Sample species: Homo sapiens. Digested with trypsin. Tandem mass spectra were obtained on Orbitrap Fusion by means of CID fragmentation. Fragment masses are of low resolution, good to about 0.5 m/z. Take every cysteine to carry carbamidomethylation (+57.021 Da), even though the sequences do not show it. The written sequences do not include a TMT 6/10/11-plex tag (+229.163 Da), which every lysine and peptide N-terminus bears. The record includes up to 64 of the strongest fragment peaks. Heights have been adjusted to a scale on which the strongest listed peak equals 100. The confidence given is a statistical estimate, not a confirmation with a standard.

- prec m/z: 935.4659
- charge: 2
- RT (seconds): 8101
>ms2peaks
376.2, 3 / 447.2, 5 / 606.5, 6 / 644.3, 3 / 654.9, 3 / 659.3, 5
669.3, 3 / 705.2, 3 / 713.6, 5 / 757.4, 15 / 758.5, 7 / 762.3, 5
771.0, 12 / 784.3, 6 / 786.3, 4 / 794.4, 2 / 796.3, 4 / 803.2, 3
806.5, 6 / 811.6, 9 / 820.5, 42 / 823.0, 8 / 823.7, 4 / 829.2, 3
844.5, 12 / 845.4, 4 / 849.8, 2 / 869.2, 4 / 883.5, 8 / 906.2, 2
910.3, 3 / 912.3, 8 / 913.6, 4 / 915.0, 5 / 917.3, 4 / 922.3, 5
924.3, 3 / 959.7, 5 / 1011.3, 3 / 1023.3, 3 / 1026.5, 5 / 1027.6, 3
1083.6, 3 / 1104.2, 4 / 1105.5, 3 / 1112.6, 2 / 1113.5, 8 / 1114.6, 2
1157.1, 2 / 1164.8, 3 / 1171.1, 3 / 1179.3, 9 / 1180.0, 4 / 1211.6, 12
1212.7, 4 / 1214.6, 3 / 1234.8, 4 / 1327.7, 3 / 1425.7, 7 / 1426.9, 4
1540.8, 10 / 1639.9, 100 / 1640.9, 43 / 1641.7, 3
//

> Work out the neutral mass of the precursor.
1868.917 Da, i.e. (m/z − 1.00728) × 2.

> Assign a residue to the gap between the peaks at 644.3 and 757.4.
The gap comes to 113.1. The residue that fits is leucine or isoleucine (L/I), residue mass 113.1.

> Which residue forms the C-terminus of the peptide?
Aspartate (D).

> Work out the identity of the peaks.
- y6, 659.3
- y10, 1026.5
- y11, 1113.5
- b4, 644.3
- b5, 757.4
- b6, 844.5
- b9, 1112.6
- b10, 1211.6
- b12, 1425.7
- b13, 1540.8
- b14, 1639.9
- b7-H2O, 883.5
- b6 isotope, 845.4
- y10 isotope, 1027.6
- y11 isotope, 1114.6
- b10 isotope, 1212.7
- b12 isotope, 1426.9
- b14 isotope, 1640.9

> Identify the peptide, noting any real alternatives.
1. ADIDISGPNVDVDVPD: confident, 99%

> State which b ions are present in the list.
b4, b5, b6, b9, b10, b12, b13 and b14.

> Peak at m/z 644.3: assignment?
Peak at m/z 644.3, assigned b4: the first 4 residues (ADID), charge 1+.

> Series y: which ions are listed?
y6, y10 and y11.

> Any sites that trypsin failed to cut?
None.